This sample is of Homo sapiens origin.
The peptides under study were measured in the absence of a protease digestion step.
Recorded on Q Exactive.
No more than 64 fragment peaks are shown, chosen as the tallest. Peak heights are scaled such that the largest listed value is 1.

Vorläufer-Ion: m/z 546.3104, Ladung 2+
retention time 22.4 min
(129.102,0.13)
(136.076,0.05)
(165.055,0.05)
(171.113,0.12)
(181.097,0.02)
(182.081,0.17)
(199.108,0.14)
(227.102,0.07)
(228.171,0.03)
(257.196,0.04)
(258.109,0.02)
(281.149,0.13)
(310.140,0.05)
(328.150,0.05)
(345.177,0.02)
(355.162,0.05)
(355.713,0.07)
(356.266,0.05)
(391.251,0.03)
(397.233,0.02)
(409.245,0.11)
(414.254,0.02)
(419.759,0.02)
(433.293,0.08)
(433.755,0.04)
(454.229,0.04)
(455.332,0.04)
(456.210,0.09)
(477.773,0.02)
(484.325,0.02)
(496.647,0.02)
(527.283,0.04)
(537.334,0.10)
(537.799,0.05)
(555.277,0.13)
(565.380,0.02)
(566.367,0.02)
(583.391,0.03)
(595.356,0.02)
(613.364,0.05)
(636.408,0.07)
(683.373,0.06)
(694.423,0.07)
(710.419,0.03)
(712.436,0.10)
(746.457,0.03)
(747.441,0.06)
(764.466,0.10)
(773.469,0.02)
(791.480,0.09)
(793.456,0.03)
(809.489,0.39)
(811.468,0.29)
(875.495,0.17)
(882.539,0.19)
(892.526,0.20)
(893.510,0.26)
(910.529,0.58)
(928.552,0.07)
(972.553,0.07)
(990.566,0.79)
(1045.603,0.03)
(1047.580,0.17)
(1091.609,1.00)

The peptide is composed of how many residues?
9 residues.

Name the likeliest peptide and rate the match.
TPEQVKKVY
P(correct): 99%

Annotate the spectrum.
182.08 y1 +Y
281.15 y2 +V
409.25 y3 +K
537.33 y4 +K
636.41 y5 +V
764.47 y6 +Q
893.51 y7 +E
990.57 y8 +P
199.11 b2 +TP
328.15 b3 +E
456.21 b4 +Q
555.28 b5 +V
683.37 b6 +K
811.47 b7 +K
910.53 b8 +V
747.44 y6-NH3
875.50 y7-H2O
972.55 y8-H2O
181.10 b2-H2O
310.14 b3-H2O
793.46 b7-H2O
397.23 b7-H2O(2+)
892.53 b8-H2O
171.11 a2
527.28 a5
882.54 a8
537.80 prec-NH3(2+)
1091.61 prec
227.10 PE internal
228.17 VK internal
257.20 KK internal
258.11 EQ internal
355.16 PEQ internal
356.27 VKK internal
454.23 PEQV internal
455.33 VKKV internal
484.33 QVKK internal
710.42 PEQVKK internal
136.08 immonium Y

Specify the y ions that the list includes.
y1, y2, y3, y4, y5, y6, y7 and y8.

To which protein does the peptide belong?
Auxilin (DNAJC6, O75061), residues 861 to 869.

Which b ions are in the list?
b2, b3, b4, b5, b6, b7 and b8.

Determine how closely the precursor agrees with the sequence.
Theory gives m/z 546.3084; the error is then +3.6 ppm.